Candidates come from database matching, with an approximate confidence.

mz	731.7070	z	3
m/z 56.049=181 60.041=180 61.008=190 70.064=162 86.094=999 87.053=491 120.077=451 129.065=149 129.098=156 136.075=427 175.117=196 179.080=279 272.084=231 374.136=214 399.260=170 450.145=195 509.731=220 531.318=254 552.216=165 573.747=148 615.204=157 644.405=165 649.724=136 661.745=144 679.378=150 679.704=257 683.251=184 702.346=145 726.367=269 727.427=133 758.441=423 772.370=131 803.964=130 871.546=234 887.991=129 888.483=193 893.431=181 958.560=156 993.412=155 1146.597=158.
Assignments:
| m/z | ion |
|---|---|
| 175.117 | y(1) +R |
| 531.318 | y(4) +DLK |
| 644.405 | y(5) +L |
| 758.441 | y(6) +N |
| 871.546 | y(7) +I |
| 887.991 | y(15)++ |
| 272.084 | b(2) +(fo)-EN |
| 399.260 | y(3)-NH3 |
| 70.064 | P immonium |
| 86.094 | L/I immonium |
| 87.053 | N immonium |
| 120.077 | F immonium |
Best match: (fo)-ENFDFRPGM(ox)IAINLDLKR
Chance of being right: 0.35
Could also be: something else (0.65)
Observed mass: 2192.099 Da

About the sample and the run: Sample origin: Morus alba. Proteins were cut into peptides with trypsin. MS/MS on 6550 iFunnel Q-TOF LC/MS, fragmentation by CID.